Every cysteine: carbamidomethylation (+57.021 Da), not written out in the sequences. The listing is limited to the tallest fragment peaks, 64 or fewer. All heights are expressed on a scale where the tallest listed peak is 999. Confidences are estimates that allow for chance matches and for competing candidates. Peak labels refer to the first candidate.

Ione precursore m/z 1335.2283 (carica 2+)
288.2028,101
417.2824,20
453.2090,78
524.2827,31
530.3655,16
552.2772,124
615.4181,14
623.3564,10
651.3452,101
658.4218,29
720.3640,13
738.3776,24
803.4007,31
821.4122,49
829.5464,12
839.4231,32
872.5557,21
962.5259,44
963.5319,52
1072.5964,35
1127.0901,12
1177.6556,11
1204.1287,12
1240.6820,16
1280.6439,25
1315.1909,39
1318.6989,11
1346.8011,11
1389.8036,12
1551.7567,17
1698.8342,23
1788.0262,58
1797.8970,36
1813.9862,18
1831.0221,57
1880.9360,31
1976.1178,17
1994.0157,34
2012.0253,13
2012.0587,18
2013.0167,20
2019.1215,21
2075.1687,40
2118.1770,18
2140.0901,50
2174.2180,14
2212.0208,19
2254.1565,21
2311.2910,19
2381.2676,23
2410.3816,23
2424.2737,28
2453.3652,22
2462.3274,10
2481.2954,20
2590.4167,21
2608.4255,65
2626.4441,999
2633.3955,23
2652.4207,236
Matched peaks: y3 +K(+43.01)VK 417.2824 | y4 +L 530.3655 | y5 +Q 658.4218 | y7 +TI 872.5557 | y12 1389.8036 | y16 1831.0221 | y18 +ST 2019.1215 | y19 +V 2118.1770 | y21++ +HV 1177.6556 | y22 +V 2453.3652 | b4 453.2090 | b5 +V 552.2772 | b6 +V 651.3452 | b7 +S 738.3776 | b8 +T 839.4231 | b12 1280.6439 | b15 +AAE 1551.7567 | b16 +F 1698.8342 | b17 +V 1797.8970 | b19 +TI 2012.0253 | b20 +Q 2140.0901 | b21++ +L 1127.0901 | b22 +K(+43.01) 2424.2737 | b7-H2O 720.3640 | b8-H2O 821.4122 | b18-H2O 1880.9360 | b19-H2O 1994.0157 | b22-NH3++ 1204.1287 | a5 524.2827 | b19 13C 2013.0167
ID: SEVHVVSTPTKDAAEFVTIQLK(+43.01)VK
P(correct): 90%
Modifications: carbamylation on K22
Matched intensity: 33%
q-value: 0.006
Source protein: Vitellogenin (NEMVEDRAFT_v1g205229, A7S177)
Neutral mass: 2668.442 Da
Order not shown by the fragments: S1-E2, P9-D12, A13-E15, T18-I19, V23-K24

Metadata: Sampled organism(s): Nematostella vectensis. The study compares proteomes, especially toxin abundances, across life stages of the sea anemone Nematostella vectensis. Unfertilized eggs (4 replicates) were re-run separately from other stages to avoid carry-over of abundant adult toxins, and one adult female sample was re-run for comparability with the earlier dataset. The peptides come from proteins digested with trypsin. Instrument used: Q Exactive. The peak lists were processed by MaxQuant, which moves fragments of known charge to their 1+ m/z.